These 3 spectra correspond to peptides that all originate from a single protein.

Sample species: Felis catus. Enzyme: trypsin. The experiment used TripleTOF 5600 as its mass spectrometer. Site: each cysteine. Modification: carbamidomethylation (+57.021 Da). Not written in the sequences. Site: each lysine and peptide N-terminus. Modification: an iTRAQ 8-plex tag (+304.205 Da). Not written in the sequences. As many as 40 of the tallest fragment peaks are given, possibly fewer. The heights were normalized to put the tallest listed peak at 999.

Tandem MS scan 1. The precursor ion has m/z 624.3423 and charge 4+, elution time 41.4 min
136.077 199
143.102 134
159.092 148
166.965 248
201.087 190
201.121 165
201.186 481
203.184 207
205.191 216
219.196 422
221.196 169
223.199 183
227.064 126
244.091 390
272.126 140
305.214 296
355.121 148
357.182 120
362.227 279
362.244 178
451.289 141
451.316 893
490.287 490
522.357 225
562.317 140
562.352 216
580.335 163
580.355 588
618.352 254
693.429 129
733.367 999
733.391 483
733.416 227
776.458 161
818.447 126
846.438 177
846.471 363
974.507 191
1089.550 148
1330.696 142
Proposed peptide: GQQDIQDQLSLAEALEK - very strong
Ions assigned:
201.087	internal AE
201.121	internal LS
244.091	internal QD
362.227	b1
451.316	y1
490.287	b2
562.352	y2-H2O
580.355	y2
618.352	b3
693.429	y3
733.367	b4
846.471	b5
974.507	b6
1089.550	b7
1330.696	b9

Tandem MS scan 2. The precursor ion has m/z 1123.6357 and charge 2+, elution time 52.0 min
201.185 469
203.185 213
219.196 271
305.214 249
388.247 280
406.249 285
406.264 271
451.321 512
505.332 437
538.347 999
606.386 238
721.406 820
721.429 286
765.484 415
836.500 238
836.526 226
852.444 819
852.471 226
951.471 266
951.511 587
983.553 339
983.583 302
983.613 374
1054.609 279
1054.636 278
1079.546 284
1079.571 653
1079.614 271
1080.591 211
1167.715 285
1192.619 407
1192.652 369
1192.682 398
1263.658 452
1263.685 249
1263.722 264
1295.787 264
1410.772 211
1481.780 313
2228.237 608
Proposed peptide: TVTDMVQLAFANISK - very strong
Ions assigned:
305.214	intact tag
406.264	b1
451.321	y1
505.332	b2
538.347	y2
606.386	b3
721.406	b4
765.484	y4
836.526	y5
852.444	b5
951.511	b6
983.583	y6
1054.609	y7
1079.571	b7
1167.715	y8
1192.652	b8
1263.685	b9
1295.787	y9
1410.772	b10
1481.780	b11

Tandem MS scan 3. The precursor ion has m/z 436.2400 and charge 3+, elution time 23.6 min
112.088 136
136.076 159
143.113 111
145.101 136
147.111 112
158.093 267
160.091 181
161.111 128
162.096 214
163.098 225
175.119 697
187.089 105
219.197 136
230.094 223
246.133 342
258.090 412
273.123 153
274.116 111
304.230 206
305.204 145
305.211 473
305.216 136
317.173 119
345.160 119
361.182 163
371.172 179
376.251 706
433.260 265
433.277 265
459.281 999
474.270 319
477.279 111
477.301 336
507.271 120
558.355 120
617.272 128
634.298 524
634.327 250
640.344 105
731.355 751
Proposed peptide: ATVPCLADR - very strong
Ions assigned:
112.088	immonium R-NH3
158.093	y1-NH3
175.119	y1
258.090	internal PC
273.123	y2-NH3
305.216	intact tag
345.160	internal CLA
361.182	y3
376.251	b1
459.281	b2-H2O
474.270	y4
477.301	b2
558.355	b3-H2O
617.272	y5-NH3
634.298	y5
731.355	y6

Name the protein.
Interferon-induced GTP-binding protein Mx1 (MX1, A0ABI7XYM1).

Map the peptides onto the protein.
GQQDIQDQLSLAEALEK (280-296), ATVPCLADR (316-324), TVTDMVQLAFANISK (535-549).

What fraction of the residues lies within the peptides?
Coverage 6% (41/726 residues).